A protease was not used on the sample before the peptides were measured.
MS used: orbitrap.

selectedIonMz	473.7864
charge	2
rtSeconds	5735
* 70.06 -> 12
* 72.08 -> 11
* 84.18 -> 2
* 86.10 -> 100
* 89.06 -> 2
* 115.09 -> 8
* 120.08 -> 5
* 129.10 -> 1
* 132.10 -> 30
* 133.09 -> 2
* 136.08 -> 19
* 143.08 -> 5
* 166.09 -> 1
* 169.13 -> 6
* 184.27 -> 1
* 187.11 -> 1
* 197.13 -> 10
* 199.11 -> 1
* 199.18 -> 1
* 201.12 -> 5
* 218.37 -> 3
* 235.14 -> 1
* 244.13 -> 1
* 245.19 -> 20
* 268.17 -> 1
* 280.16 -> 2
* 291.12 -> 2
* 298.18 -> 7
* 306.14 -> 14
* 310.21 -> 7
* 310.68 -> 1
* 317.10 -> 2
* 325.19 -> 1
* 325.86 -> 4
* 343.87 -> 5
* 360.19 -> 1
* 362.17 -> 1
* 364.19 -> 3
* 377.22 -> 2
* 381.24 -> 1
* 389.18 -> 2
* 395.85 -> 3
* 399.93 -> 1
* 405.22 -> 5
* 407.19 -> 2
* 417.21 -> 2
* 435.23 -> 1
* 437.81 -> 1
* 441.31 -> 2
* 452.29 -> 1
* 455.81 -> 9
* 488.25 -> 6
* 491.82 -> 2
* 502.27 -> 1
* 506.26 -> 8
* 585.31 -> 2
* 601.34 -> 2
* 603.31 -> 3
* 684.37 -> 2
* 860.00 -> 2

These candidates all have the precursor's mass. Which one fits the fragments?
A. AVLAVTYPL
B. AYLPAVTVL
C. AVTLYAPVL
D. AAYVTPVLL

AAYVTPVLL, candidate D. Matched b and y ions: 1 for A, 1 for B, 1 for C and 8 for D.

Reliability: firm
Interpreted peaks:
| m/z | ion |
|---|---|
| 86.10 | immonium L/I |
| 132.10 | y(1) |
| 245.19 | y(2) |
| 136.08 | immonium Y |
| 306.14 | b(3) |
| 70.06 | immonium P |
| 72.08 | immonium V |
| 197.13 | int PV |
| 506.26 | b(5) |
| 115.09 | a(2) |
| 310.21 | int PVL |
| 298.18 | int VTP |
| 488.25 | b(5)-H2O |
| 169.13 | int PV-CO |
| 405.22 | b(4) |
| 143.08 | b(2) |
| 201.12 | int VT |
| 603.31 | b(6) |
| 364.19 | int YVT |
| 441.31 | y(4) |
| 280.16 | int VTP-H2O |
| 377.22 | a(4) |
| 684.37 | b(7)-H2O |
| 585.31 | b(6)-H2O |
| 199.11 | int TP |